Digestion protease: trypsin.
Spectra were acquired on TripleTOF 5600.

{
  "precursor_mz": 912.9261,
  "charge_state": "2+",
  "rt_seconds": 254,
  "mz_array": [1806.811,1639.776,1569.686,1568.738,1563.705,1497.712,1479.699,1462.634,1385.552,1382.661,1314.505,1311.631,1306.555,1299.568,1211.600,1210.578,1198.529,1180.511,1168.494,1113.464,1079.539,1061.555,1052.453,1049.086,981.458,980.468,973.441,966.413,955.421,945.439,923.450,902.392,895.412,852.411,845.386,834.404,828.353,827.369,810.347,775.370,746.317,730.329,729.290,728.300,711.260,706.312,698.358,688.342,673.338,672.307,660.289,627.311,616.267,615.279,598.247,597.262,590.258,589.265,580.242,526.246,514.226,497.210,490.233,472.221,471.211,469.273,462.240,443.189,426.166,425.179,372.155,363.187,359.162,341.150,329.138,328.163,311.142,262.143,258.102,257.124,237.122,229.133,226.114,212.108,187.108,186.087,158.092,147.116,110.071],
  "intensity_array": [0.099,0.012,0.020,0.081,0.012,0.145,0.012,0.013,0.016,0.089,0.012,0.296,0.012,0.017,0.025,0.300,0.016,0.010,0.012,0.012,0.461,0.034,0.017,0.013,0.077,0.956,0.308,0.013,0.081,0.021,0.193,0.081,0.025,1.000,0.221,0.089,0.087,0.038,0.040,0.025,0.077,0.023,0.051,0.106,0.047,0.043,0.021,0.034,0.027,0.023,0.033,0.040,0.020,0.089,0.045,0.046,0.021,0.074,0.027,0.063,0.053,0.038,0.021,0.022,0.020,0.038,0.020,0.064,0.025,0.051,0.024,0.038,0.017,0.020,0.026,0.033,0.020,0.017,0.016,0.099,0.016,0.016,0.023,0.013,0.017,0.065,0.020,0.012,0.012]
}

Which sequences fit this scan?
NAAADATMVGAPGATYTDK
Confidence: very high
Other candidates: none close

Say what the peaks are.
a2 = 158.092 | b2 = 186.087 | a3 = 229.133 | b3 = 257.124 | y2 = 262.143 | b4 = 328.163 | y3 = 363.187 | b5-H2O = 425.179 | b5-NH3 = 426.166 | b5 = 443.189 | int. PGATY = 490.233 | b6 = 514.226 | y4 = 526.246 | b7-H2O = 597.262 | b7-NH3 = 598.247 | b7 = 615.279 | y5 = 627.311 | b8-H2O = 728.300 | b8-NH3 = 729.290 | b8 = 746.317 | b9-H2O = 827.369 | b9-NH3 = 828.353 | y8-H2O = 834.404 | b9 = 845.386 | y8 = 852.411 | b10 = 902.392 | y9 = 923.450 | b11-H2O = 955.421 | b11 = 973.441 | y10 = 980.468 | y11 = 1079.539 | b14 = 1198.529 | y12 = 1210.578 | y13 = 1311.631 | y14 = 1382.661 | b16 = 1462.634 | y15-H2O = 1479.699 | y15 = 1497.712 | b17 = 1563.705 | y16 = 1568.738 | y17 = 1639.776

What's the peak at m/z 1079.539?
For m/z 1079.539, the assignment is y11: the last 11 residues (VGAPGATYTDK), charge 1+.

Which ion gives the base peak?
Ion y8 is the peak at m/z 852.411: the last 8 residues (PGATYTDK), charge 1+.

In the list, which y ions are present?
y2, y3, y4, y5, y8, y9, y10, y11, y12, y13, y14, y15, y16 and y17.

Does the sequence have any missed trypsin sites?
Missed cleavages: none.